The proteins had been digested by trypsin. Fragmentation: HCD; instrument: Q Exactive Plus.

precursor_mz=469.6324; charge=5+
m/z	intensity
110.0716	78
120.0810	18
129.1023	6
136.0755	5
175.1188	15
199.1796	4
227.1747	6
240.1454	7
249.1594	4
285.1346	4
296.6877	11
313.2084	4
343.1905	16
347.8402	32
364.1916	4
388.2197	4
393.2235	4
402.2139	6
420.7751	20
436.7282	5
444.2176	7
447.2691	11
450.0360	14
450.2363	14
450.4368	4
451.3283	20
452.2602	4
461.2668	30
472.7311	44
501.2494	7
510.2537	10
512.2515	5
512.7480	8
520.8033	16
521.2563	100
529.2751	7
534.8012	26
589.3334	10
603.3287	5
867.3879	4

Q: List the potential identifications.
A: RRPS[+79.9663]LLSEFHPGSDRPQER
Assignment confidence: near certain, 99%

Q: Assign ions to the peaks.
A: 175.12 [y1], 529.28 [y4], 343.19 [y5 2+], 444.22 [y7 2+], 472.73 [y8 2+], 521.26 [y9 2+], 347.84 [y9 3+], 313.21 [b2], 402.21 [b6 2+], 510.25 [b8 2+], 512.25 [y4-NH3], 512.75 [y9-NH3 2+], 240.15 [b4-H3PO4 2+], 296.69 [b5-H3PO4 2+], 436.73 [b7-H2O 2+], 461.27 [b8-H3PO4 2+], 501.25 [b8-H2O 2+], 534.80 [b9-H3PO4 2+], 603.33 [b10-H3PO4 2+], 450.04 [parent-H3PO4 5+], 199.18 [int LL-CO], 227.17 [int LL], 285.13 [int FH], 110.07 [imm(H)], 120.08 [imm(F)], 450.24 [parent-H3PO4 5+ 13C], 450.44 [parent-H3PO4 5+ 13C2]

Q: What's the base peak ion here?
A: The ion y9 2+ accounts for m/z 521.2563: the last 9 residues (PGSDRPQER), charge 2+.

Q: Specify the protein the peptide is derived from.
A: Nuclear receptor corepressor 1 (NCOR1, O75376), residues 67 to 85.

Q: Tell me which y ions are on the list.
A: y1, y4, y5, y7, y8 and y9.

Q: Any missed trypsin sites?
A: Missed cleavage count: 1; located after R1.